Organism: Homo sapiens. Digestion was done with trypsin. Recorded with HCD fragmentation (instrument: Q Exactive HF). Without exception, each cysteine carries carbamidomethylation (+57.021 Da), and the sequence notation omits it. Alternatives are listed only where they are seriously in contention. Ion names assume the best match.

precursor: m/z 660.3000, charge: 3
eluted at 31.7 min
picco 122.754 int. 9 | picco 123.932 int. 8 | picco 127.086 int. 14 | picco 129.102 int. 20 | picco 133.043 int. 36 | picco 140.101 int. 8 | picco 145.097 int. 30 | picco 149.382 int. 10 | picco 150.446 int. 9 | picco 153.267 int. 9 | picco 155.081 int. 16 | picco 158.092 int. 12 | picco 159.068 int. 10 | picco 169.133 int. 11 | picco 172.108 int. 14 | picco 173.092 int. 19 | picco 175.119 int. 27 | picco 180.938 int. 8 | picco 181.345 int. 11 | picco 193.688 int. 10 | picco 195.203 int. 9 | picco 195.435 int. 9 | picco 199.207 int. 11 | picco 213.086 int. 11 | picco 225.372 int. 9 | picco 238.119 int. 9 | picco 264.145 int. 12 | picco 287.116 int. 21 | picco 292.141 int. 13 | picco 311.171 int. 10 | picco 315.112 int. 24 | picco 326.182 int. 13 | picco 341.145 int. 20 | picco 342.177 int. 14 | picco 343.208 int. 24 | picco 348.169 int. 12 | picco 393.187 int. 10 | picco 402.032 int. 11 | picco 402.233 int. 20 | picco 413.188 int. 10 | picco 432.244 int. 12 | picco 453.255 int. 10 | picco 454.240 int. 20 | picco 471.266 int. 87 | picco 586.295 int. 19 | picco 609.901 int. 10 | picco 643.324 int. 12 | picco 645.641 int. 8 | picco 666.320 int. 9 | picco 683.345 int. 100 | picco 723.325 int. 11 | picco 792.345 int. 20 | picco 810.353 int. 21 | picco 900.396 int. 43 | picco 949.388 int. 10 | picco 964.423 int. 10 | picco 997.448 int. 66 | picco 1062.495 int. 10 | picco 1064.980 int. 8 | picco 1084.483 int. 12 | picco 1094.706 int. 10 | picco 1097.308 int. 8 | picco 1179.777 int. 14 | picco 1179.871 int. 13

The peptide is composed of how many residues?
Residue count: 19.

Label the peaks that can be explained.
[(175.119, "y1 +R"), (343.208, "y3 +PA"), (172.108, "y3^2"), (471.266, "y4 +Q"), (586.295, "y5 +D"), (683.345, "y6 +P"), (342.177, "y6^2"), (900.396, "y8 +GC"), (997.448, "y9 +P"), (1084.483, "y10 +S"), (173.092, "b2 +AT"), (158.092, "y1-17"), (326.182, "y3-17"), (453.255, "y4-18"), (454.240, "y4-17"), (666.320, "y6-17"), (413.188, "y7-18^2"), (155.081, "b2-18"), (964.423, "b10-18"), (145.097, "a2"), (213.086, "internal PD"), (292.141, "internal PGH"), (315.112, "internal PGC"), (341.145, "internal PDQ"), (393.187, "internal TPGH"), (133.043, "immonium C(cam)")]

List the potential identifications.
ATPGHTGCLSPGCPDQPAR, almost certain

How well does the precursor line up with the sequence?
m/z calculated: 660.3001. Resulting error: -0.2 ppm.

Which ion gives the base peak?
It is y6 at m/z 683.345: the last 6 residues (PDQPAR), charge 1+.

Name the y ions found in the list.
y1, y3, y4, y5, y6, y8, y9 and y10.

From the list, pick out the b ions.
b2.